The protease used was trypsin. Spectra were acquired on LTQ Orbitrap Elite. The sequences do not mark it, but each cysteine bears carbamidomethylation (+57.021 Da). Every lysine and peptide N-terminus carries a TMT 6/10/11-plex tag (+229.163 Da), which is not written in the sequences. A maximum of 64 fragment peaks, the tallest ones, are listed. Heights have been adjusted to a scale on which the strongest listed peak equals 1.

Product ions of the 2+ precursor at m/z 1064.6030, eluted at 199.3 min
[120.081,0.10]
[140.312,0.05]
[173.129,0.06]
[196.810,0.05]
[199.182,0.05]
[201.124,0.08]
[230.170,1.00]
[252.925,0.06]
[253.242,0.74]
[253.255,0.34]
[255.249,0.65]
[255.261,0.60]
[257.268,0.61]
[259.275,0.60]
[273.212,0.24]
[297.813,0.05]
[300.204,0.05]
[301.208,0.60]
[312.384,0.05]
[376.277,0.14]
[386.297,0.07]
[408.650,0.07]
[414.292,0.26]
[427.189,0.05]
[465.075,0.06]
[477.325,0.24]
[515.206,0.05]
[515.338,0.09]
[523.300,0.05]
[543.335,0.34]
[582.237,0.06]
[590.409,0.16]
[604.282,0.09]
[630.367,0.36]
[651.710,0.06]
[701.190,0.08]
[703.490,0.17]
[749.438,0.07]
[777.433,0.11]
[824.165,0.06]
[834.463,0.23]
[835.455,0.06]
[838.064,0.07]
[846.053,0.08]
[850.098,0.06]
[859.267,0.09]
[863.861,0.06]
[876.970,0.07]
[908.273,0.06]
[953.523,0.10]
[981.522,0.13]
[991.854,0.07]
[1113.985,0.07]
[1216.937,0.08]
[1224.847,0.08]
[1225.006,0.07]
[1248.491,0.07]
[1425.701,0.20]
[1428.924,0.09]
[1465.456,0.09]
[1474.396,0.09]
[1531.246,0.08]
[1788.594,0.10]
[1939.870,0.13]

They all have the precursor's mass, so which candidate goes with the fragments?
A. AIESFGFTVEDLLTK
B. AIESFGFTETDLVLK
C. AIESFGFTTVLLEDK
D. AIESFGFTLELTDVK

Candidate A, AIESFGFTVEDLLTK. b and y ions with a match: 12 for A, 8 for B, 8 for C and 8 for D.

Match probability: 99%
Explained peaks:
120.081,immonium F
230.170,whole tag
273.212,a1
301.208,b1
376.277,y1
386.297,a2
414.292,b2
477.325,y2
515.338,a3
543.335,b3
590.409,y3
630.367,b4
703.490,y4
749.438,a5
777.433,b5
834.463,b6
981.522,b7
1425.701,b11